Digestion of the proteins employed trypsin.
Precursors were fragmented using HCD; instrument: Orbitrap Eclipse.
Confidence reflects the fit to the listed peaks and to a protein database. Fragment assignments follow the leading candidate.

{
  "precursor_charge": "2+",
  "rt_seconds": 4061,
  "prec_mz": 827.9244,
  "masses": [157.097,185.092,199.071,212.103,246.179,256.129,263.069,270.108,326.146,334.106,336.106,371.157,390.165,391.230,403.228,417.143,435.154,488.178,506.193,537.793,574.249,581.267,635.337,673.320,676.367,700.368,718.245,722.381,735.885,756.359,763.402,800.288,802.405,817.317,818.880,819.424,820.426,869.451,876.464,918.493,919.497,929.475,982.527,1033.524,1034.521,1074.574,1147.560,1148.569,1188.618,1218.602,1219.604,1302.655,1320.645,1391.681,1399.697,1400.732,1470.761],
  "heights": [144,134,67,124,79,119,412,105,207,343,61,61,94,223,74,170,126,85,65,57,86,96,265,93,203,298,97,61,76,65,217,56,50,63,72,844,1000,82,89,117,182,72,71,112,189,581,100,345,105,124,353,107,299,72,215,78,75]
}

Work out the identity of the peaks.
157.097 a2
185.092 b2
256.129 b3
326.146 int. PNN
391.230 y3
537.793 y10++
581.267 b6
676.367 y6
700.368 y13++
735.885 y14++
763.402 y7
819.424 precursor-NH3++
1074.574 y10
1188.618 y11
1302.655 y12
1399.697 y13
1470.761 y14

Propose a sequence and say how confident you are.
SPAPNNPTLSPSTPFK [almost certain, 99%]
Looks chimeric with: M[Oxidation]DATANDVPSPYEVK, charge 2, m/z 826.87; its peaks: y2 246.179, b2 263.069, b3 334.106, b4 435.154, b5 506.193, y5 635.337, y8 918.493, y9 1033.524, y10 1147.560, y11 1218.602